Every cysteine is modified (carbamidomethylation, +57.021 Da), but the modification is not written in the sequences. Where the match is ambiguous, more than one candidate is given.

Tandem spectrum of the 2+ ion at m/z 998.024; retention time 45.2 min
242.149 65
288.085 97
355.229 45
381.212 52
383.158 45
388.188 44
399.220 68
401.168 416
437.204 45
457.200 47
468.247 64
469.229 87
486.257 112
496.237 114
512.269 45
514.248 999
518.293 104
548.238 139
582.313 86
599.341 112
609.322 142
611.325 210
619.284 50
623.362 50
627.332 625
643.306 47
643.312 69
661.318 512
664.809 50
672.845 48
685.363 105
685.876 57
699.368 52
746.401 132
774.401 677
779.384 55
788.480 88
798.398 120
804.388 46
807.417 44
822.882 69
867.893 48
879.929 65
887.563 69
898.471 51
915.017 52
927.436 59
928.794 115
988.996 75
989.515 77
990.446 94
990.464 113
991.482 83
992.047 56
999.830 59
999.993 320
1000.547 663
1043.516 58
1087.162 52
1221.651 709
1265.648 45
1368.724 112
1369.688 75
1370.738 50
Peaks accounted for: 514.248 b5, 1221.651 y10, 774.401 b7, 627.332 b6, 401.168 b4, 611.325 y10++, 609.322 b6-H2O, 746.401 a7, 496.237 b5-H2O, 486.257 a5, 599.341 a6, 1368.724 y11, 989.515 precursor-NH3++, 399.220 int. GDLI, 619.284 int. PPNYF, 383.158 b4-H2O
Sequences that fit:
1) IDGDLIFPPNYFETIIK: fairly high
Mods: none
Theoretical neutral mass: 1994.0401 Da

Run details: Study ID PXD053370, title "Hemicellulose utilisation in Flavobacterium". The sample was sourced from Flavobacterium sp. F52. The sample: strain: DSM2064 (UW101); material: whole cells; medium: minimal A medium with glucose. Proteolysis was carried out with trypsin. The spectra were recorded on Orbitrap Fusion.